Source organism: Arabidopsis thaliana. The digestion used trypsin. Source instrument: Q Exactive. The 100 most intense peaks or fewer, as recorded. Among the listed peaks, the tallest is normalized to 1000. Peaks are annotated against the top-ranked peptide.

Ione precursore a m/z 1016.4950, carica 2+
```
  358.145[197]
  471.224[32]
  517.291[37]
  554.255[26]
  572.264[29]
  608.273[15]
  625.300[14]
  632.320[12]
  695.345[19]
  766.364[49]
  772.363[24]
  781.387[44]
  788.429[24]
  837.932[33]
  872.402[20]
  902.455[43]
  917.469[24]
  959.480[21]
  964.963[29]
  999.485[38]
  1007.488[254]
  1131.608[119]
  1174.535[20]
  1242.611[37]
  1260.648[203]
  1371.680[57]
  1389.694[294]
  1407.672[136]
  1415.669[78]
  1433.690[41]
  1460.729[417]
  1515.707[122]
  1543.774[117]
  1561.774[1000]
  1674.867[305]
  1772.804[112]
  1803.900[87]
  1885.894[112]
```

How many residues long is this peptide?
Its length is 18 residues.

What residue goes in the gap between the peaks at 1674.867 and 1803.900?
With a residue mass of 129.043, glutamate (E) matches the gap of 129.033.

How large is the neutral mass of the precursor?
2030.975 Da [(m/z − 1.00728) × 2].

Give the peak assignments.
b4 (471.224), y5 (517.291), b5-H2O (554.255), b5 (572.264), b6-H2O (625.300), y6 (632.320), y12 2+ (695.345), b7 (772.363), y14 2+ (781.387), y7 (788.429), y15 2+ (837.932), y16 2+ (902.455), y8 (917.469), y17 2+ (959.480), precursor-H2O 2+ (1007.488), y10 (1131.608), y11 (1260.648), y12-H2O (1371.680), y12 (1389.694), y13 (1460.729), b13 (1515.707), y14-H2O (1543.774), y14 (1561.774), y15 (1674.867), b16 (1772.804), y16 (1803.900), b17 (1885.894)

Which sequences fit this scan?
NNEITAEEITERDEGALK
Probability correct: 99%

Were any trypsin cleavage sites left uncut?
Missed cleavages: 1; C-terminal to R12.